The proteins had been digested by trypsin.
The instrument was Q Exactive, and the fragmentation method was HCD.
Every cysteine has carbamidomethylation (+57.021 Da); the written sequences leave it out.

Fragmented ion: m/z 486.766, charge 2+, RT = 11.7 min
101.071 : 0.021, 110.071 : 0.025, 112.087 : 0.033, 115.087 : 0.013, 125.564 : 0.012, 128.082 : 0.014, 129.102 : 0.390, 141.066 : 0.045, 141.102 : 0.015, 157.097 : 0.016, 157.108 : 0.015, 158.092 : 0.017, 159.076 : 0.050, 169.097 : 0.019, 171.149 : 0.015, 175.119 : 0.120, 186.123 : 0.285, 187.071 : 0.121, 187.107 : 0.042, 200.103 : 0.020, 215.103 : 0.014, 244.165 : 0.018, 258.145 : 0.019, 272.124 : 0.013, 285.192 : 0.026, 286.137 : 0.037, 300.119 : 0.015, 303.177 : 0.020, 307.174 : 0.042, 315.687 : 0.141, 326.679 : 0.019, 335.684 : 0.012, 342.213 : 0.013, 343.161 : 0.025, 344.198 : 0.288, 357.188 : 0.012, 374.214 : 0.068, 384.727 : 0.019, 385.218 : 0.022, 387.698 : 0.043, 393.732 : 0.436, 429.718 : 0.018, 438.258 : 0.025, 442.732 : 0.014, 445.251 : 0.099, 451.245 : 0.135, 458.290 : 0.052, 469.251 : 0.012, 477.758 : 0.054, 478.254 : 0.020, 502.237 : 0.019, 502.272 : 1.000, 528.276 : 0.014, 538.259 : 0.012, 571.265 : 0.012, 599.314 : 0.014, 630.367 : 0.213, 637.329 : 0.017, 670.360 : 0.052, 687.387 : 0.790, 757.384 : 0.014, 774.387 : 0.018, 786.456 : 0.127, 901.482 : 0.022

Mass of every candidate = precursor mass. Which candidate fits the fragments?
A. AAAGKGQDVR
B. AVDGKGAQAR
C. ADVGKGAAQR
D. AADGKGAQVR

C
The number of matched b and y ions is 3 for A, 14 for B, 18 for C and 3 for D.

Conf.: firm, 99%
Assigned peaks:
mz,ion
101.07,imm Q
112.09,imm R-NH3
129.10,internal VG-CO
157.10,internal VG
157.11,y1-H2O+
158.09,y1-NH3+
159.08,a2+
175.12,y1+
186.12,internal GK
187.07,b2+
187.11,internal DV-CO
200.10,internal AQ
215.10,internal DV
258.15,a3+
272.12,internal DVG
285.19,internal VGK
286.14,b3+
303.18,y2+
307.17,y6-NH3++
315.69,y6++
342.21,internal VGKG
343.16,b4+
344.20,y7++
357.19,y3-NH3+
374.21,y3+
385.22,y8-NH3++
393.73,y8++
442.73,y9-NH3++
445.25,y4+
451.25,y9++
477.76,prec-H2O++
478.25,prec-NH3++
502.27,y5+
528.28,b6+
599.31,b7+
630.37,y6+
687.39,y7+
786.46,y8+
901.48,y9+